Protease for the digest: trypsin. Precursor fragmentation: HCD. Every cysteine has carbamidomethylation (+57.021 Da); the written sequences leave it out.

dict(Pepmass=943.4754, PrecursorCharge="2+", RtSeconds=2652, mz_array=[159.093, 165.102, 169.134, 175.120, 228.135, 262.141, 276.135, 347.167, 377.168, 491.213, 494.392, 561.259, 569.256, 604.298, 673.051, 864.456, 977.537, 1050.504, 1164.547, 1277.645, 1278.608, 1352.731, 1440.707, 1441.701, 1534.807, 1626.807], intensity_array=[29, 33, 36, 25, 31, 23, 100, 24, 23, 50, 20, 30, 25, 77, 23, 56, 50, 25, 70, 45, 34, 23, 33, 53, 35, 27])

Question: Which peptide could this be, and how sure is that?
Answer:
  GLFQYLNADFILNDDK	secure, 99%

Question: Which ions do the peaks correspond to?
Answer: 228.135 [LN internal] | 262.141 [y2] | 276.135 [FQ internal] | 377.168 [y3] | 491.213 [y4] | 604.298 [y5] | 864.456 [y7] | 1050.504 [y9] | 1164.547 [y10] | 1277.645 [y11] | 1440.707 [y12] | 1441.701 [y12 iso1]

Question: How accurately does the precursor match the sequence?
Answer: A theoretical m/z of 943.4702 puts the error at +5.5 ppm.